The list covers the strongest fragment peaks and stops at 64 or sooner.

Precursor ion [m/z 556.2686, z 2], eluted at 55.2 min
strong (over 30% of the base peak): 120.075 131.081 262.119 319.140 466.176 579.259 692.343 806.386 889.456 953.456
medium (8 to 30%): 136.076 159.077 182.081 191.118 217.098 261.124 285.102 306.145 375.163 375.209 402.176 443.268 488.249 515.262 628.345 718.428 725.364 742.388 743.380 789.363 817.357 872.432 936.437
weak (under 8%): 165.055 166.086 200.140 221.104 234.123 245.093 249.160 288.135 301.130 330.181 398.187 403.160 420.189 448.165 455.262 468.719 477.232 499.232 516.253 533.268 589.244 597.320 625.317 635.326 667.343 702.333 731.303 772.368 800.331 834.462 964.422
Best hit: SAFNLLM(ox)HY, probability 99%
Bond coverage: 7 of 8
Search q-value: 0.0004
From protein: Transcription factor 7 (TCF7, P36402)
Species: Homo sapiens
Neutral mass: 1110.523 Da
Order not fixed by the main ion series: S1-A2
Assignments:
- y2, 319.140
- y6, 806.386
- y4, 579.259
- y5, 692.343
- y3, 466.176
- a2, 131.081
- y7, 953.456
- FN internal, 262.119
- y7-CH4SO, 889.456
- immonium Y, 136.076
- b2, 159.077
- y6-CH4SO, 742.388
- b6-H2O, 628.345
- y6-NH3, 789.363
- b5-H2O, 515.262
- b4-H2O, 402.176
- b3, 306.145
- M(ox)H internal, 285.102
- y7-NH3, 936.437
- y1, 182.081
- LM(ox) internal, 261.124
- LM(ox)H internal, 398.187
- b4-NH3, 403.160
- b5, 533.268
- y2-H2O, 301.130
- b4, 420.189
- FN-CO internal, 234.123
- y3-H2O, 448.165
- y7-NH3^2, 468.719
- y7^2, 477.232
- b3-H2O, 288.135

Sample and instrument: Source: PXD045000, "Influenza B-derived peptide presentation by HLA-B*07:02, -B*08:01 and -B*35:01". The sample originates from Homo sapiens. The study identifies influenza B virus peptides presented by HLA-B*07:02, -B*08:01 and -B*35:01, using C1R B-lymphoblastoid cells transfected with each allele, infected with influenza B or left uninfected, and profiling HLA class I immunopeptidomes. This deposit holds the uninfected C1R.B*07:02 and C1R.B*35:01 samples, each split into 9 peptide fraction pools. Experimental condition: strain: C1R.B*35:01; material: B-lymphoblastoid cells; genotype: transfected with HLA-B*35:01; treatment: uninfected; extract: HLA class I peptides immunopurified with W6/32 antibody; fraction: pool 6. The peptides were analyzed without enzymatic digestion. MS instrument: Q Exactive.